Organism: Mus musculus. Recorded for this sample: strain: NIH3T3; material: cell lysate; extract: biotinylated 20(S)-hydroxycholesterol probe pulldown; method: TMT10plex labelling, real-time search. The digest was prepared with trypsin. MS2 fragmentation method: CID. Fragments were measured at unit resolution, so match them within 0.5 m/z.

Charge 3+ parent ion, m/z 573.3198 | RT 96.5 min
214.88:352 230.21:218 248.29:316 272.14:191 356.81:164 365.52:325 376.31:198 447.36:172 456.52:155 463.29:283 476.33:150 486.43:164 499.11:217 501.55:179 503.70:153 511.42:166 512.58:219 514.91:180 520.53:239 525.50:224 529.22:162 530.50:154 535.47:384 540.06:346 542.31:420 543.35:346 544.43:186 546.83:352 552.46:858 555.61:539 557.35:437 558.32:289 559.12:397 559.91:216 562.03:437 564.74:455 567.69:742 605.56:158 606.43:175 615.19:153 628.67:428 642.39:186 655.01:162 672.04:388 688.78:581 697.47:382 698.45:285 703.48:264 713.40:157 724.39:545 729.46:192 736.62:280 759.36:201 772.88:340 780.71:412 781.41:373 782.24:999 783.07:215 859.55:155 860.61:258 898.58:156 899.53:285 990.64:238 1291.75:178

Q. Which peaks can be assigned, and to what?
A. y2 (272.14) | y3^2+ (214.88) | y4 (557.35) | y6 (729.46) | y6^2+ (365.52) | y8^2+ (511.42) | y9^2+ (540.06) | y12^2+ (688.78) | b2 (456.52) | b5 (697.47) | b6 (860.61) | b11^2+ (724.39) | b12^2+ (772.88) | b3-H2O (525.50) | b7-H2O^2+ (486.43) | prec-H2O^3+ (567.69)

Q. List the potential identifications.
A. [TMT6plex]-ILSPGYEATERPR
Match confidence: 0.99

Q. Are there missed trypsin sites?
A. No missed cleavages.

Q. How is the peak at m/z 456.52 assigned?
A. You are looking at b2 at m/z 456.52, which corresponds to the first 2 residues (IL), charge 1+.